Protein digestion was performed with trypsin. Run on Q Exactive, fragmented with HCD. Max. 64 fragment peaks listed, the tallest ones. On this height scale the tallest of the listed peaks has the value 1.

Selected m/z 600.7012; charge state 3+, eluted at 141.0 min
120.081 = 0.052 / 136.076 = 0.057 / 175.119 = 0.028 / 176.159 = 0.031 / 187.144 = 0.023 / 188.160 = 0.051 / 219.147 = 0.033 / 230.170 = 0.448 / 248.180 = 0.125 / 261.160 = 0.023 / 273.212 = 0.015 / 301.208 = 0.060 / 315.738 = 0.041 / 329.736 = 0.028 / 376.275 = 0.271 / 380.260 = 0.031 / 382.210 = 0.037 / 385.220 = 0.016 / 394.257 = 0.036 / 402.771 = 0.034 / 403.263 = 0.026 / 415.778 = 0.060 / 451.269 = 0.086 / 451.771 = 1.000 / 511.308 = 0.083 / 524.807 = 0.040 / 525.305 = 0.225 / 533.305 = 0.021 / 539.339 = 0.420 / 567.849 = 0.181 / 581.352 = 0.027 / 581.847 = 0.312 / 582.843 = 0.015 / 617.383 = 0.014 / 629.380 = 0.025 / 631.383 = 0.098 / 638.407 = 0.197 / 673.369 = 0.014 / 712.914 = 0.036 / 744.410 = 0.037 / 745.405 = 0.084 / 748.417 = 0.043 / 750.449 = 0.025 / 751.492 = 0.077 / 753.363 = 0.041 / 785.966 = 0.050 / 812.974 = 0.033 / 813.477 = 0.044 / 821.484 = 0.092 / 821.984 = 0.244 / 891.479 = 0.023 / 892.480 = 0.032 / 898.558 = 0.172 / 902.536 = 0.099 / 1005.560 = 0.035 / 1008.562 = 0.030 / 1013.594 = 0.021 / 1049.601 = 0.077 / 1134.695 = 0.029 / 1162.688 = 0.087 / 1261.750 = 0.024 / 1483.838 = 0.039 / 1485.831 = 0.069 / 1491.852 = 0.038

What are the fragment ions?
y1 +K[+229.1629]: 376.275
y2 +Y: 539.339
y3 +V: 638.407
y4 +L: 751.492
y5 +F: 898.558
y6 +D: 1013.594
y8++ +K[+229.1629]E: 750.449
b1 +[+229.1629]-A: 301.208
b2++ +K[+229.1629]: 329.736
b3++ +E: 394.257
b4 +D: 902.536
b4++: 451.771
b5 +F: 1049.601
b5++: 525.305
b6 +L: 1162.688
b6++: 581.847
b7 +V: 1261.750
b7++: 631.383
b8++ +Y: 712.914
a1: 273.212
a6: 1134.695
internal FL: 261.160
imm(F): 120.081
imm(Y): 136.076
tag ion: 230.170

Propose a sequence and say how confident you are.
1) [+229.1629]-AK[+229.1629]EDFLVYK[+229.1629] (very strong)

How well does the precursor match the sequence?
Referenced to the computed m/z of 600.7007, the error is +0.9 ppm.